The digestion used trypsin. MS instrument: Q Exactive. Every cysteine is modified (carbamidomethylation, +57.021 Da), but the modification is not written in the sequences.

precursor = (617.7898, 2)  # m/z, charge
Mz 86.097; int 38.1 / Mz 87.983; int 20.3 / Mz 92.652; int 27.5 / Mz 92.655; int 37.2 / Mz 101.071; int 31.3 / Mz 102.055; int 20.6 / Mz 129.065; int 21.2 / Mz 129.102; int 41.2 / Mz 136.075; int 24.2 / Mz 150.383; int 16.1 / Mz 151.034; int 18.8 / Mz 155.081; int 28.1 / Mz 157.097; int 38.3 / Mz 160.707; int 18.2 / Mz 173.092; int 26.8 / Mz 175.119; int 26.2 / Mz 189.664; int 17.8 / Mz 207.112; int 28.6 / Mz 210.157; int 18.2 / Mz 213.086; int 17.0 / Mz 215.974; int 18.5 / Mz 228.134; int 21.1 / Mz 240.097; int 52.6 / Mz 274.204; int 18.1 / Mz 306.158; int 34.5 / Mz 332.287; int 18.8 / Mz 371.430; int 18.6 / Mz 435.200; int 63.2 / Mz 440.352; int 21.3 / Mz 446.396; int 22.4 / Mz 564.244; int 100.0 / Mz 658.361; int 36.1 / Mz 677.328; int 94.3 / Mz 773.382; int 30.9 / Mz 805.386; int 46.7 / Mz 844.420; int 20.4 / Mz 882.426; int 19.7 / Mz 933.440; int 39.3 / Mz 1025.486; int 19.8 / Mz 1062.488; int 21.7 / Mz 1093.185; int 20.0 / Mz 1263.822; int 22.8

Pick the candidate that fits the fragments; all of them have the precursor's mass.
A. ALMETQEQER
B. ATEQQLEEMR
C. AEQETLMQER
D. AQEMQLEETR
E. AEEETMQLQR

B, namely ATEQQLEEMR. Ion matches (b and y): 1 for A, 9 for B, 1 for C, 1 for D and 1 for E.

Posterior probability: 0.99
Annotation: y4 (564.244); y5 (677.328); y3 (435.200); y6 (805.386); y7 (933.440); L/I immonium (86.097); y2 (306.158); Q immonium (101.071); b2-H2O (155.081); b2 (173.092); y1 (175.119); y8 (1062.488); E immonium (102.055)